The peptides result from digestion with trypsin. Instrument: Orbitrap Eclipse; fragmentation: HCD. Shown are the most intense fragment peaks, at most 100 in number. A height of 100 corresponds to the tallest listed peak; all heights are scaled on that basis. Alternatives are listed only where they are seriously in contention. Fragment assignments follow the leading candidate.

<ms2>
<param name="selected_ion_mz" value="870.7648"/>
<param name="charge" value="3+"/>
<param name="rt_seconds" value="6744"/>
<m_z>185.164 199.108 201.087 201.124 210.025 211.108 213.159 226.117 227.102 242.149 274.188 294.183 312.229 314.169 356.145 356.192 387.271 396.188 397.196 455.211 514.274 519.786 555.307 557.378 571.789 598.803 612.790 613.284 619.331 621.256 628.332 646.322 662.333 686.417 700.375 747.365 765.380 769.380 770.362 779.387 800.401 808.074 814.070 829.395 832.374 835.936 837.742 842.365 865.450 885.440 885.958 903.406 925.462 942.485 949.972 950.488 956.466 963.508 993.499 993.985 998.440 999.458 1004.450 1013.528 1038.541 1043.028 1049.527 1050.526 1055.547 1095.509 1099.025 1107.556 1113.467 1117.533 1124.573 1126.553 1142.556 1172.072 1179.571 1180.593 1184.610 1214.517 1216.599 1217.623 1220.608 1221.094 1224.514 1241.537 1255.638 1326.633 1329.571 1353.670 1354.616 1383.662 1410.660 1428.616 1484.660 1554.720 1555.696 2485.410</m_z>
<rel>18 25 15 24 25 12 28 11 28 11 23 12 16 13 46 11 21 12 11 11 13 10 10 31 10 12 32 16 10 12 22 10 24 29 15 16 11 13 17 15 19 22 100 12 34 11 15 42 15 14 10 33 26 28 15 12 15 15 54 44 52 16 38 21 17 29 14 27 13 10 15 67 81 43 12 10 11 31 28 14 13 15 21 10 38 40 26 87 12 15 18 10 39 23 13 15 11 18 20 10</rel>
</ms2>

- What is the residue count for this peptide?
  Residues: 25.

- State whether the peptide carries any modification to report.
  No modifications to list.

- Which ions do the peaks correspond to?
    832.374 y8
  903.406 y9 +A
  1004.450 y10 +T
  1117.533 y11 +L
  1216.599 y12 +V
  1353.670 y13 +H
  779.387 y15++ +FG
  835.936 y16++ +I
  949.972 y18++ +EV
  993.499 y19++ +S
  1043.028 y20++ +V
  1107.556 y21++ +E
  1172.072 y22++ +E
  1220.608 y23++ +P
  814.070 y23+++
  837.742 y24+++ +A
  356.192 y3-NH3
  1099.025 y21-NH3++
  356.145 PEE internal
  455.211 PEEV internal

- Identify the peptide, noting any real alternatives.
  VAPEEVSEVIFGHVLTAGCGQNPTR (very strong)